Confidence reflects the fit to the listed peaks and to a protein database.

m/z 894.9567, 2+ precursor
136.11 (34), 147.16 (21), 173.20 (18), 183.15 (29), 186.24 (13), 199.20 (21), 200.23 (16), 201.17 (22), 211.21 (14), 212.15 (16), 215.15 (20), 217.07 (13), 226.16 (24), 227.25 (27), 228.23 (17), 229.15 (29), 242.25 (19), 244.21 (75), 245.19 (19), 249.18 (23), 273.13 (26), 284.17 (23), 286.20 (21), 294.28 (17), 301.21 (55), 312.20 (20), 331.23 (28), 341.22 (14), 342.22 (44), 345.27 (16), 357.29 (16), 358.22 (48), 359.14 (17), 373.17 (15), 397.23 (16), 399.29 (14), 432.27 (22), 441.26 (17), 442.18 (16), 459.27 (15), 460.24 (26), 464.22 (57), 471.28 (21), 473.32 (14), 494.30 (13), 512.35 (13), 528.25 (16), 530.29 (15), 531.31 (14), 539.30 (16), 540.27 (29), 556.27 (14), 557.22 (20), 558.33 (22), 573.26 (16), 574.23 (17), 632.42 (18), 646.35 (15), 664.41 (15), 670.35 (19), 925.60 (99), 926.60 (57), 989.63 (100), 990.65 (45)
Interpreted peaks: 989.63 = y9 | 244.21 = y2 | 990.65 = y9 iso1 | 183.15 = b2-H2O | 227.25 = y2-NH3 | 226.16 = y2-H2O | 201.17 = b2 | 432.27 = y4 | 147.16 = y1 | 312.20 = b3-H2O | 670.35 = b6-NH3 | 173.20 = a2 | 632.42 = y6 | 573.26 = b5 | 345.27 = y3 | 556.27 = b5-NH3
Potential peptides:
* ISENENIPIM[+15.9949]TVSTPK (prob. 99%)
Mods: oxidation on M10; Formula: C76H129N19O28S; Calculated mass: 1787.8975 Da; Share of listed intensity explained: 30%; Bond coverage: 8 of 15; From protein: DNA ligase 1 (550914, A0A7M7R9R4); Position in protein: 270-285; Residues the ladder does not order: I1-S2, E3-E5, N6-I7, P8-M10, T11-V12

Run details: Organism of origin: Apis mellifera. Conditions of this sample: material: hemocytes; extract: cell-surface tryptic shaving peptides. Protease for the digest: trypsin. Acquired on Orbitrap Exploris 240 with HCD. The fragment scans are low resolution (about ±0.5 m/z).